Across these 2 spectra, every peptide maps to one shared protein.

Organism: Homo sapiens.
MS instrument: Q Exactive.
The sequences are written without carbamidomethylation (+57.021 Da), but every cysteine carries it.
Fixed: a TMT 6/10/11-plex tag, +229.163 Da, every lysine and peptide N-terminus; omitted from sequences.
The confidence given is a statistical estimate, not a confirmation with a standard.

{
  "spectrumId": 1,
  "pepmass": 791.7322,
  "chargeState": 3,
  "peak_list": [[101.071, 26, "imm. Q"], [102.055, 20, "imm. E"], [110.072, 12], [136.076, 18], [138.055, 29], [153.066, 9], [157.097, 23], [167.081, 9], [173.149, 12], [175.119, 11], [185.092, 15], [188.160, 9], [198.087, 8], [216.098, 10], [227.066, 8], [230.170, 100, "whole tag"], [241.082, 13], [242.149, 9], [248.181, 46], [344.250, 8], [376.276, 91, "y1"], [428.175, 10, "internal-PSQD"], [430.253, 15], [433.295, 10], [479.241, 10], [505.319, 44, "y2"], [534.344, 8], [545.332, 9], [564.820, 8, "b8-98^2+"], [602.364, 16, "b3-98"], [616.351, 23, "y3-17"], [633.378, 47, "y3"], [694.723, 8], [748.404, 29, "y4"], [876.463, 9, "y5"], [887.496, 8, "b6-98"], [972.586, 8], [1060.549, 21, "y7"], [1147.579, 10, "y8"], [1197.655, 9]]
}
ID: RFS(+79.97)EGVLQSPSQDQEK
Chance of being right: 85%
Other possibilities: RFSEGVLQS(+79.97)PSQDQEK (confidence 15%)
Too few site-determining ions to place the modification firmly.

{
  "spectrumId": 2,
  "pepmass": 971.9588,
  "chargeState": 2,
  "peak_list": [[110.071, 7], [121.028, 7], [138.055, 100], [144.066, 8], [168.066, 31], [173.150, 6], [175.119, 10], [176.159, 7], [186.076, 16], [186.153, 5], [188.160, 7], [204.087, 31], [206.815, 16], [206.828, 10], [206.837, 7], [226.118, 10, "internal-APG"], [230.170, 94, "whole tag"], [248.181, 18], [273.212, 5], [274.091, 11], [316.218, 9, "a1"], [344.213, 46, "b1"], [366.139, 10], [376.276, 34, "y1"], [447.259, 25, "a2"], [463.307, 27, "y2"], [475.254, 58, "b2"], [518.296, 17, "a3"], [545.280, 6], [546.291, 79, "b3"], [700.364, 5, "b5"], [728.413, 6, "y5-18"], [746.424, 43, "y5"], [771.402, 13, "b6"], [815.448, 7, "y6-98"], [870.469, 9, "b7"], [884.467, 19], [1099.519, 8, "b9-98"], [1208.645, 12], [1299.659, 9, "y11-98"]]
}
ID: NMAPGAVCS(+79.97)PGESK
Chance of being right: 99%

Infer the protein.
182 kDa tankyrase-1-binding protein (TNKS1BP1, Q9C0C2).